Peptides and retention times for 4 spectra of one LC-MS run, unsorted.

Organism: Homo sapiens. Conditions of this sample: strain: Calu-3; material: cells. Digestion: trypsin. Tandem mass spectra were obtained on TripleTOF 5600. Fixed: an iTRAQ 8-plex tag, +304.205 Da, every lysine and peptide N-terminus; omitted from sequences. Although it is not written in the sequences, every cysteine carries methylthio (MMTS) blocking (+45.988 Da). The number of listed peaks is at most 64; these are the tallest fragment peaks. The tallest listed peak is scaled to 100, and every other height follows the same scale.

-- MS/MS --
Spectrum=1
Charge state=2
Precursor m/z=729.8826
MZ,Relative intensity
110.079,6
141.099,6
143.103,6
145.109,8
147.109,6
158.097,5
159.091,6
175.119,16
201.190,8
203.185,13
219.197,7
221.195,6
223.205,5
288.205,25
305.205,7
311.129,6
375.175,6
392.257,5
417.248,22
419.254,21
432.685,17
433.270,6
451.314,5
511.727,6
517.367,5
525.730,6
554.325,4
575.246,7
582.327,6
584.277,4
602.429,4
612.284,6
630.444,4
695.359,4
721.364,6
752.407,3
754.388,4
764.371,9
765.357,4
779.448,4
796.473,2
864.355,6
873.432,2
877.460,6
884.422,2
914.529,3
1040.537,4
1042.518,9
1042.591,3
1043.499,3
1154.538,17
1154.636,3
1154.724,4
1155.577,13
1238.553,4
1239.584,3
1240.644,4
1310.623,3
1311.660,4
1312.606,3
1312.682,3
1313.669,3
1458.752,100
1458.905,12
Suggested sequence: NYITMDELR
Est. probability: 0.99
Also possible: none
Fragment ions:
mz,ion
175.119,y1 +R
288.205,y2 +L
417.248,y3 +E
764.371,y6 +TMD
877.460,y7 +I
419.254,b1 +N
582.327,b2 +Y
1042.518,b6
158.097,y1-NH3
1154.538,b7-NH3
554.325,a2
721.364,p-NH3 2+
RT (min): 40.3

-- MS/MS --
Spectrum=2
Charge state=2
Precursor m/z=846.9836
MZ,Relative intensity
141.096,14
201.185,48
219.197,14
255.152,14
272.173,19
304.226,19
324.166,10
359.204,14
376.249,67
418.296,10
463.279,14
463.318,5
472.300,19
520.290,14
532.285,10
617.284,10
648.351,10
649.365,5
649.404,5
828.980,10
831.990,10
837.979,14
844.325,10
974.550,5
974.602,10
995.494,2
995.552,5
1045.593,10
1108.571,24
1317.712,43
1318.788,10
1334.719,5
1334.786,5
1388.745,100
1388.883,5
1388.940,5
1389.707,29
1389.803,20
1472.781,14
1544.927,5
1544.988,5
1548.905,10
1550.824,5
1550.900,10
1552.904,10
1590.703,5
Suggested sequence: ASGQAFELILSPR
Est. probability: 0.99
Also possible: none
Fragment ions:
mz,ion
272.173,y2 +PR
359.204,y3 +S
974.550,y8
1045.593,y9 +A
1317.712,y12 +SGQ
376.249,b1 +A
463.279,b2 +S
648.351,b4 +GQ
995.494,b7 +AFE
1108.571,b8 +L
1334.786,b10 +IL
837.979,p-H2O 2+
RT (min): 49.8

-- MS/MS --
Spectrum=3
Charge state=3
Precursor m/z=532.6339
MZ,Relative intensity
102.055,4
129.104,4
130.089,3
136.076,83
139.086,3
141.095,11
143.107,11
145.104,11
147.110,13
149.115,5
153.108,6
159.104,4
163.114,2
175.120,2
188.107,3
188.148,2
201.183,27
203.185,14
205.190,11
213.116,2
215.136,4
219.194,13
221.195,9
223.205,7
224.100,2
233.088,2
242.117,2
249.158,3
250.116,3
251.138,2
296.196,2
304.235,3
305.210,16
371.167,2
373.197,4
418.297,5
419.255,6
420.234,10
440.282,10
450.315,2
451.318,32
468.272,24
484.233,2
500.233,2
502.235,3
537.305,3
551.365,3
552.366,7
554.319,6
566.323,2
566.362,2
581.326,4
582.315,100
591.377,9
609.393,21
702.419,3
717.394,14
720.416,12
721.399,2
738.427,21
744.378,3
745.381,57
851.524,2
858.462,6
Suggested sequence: YNYIEGTK
Est. probability: 0.99
Also possible: none
Fragment ions:
mz,ion
451.318,y1 +K
552.366,y2 +T
609.393,y3 +G
738.427,y4 +E
851.524,y5 +I
468.272,b1 +Y
582.315,b2 +N
745.381,b3 +Y
858.462,b4 +I
591.377,y3-H2O
296.196,y3-H2O 2+
720.416,y4-H2O
721.399,y4-NH3
440.282,a1
554.319,a2
717.394,a3
102.055,immonium E
136.076,immonium Y
305.210,intact tag
RT (min): 35.6

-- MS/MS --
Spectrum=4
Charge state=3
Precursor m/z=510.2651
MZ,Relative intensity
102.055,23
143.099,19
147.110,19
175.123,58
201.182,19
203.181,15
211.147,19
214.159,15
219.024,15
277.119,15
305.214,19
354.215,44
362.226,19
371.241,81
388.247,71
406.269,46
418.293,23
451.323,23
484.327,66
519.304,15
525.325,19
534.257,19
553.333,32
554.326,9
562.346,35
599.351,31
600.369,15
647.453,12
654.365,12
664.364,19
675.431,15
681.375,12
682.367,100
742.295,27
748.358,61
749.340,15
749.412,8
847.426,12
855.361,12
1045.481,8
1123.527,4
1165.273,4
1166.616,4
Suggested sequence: TFEVCDLPVR
Est. probability: 0.99
Also possible: none
Fragment ions:
mz,ion
175.123,y1 +R
371.241,y3 +PV
484.327,y4 +L
599.351,y5 +D
748.358,y6 +C
847.426,y7 +V
1123.527,y9 +FE
406.269,b1 +T
553.333,b2 +F
682.367,b3 +E
1045.481,b6 +VCD
354.215,y3-NH3
664.364,b3-H2O
525.325,a2
654.365,a3
211.147,LP internal
277.119,FE internal
102.055,immonium E
305.214,intact tag
RT (min): 51.0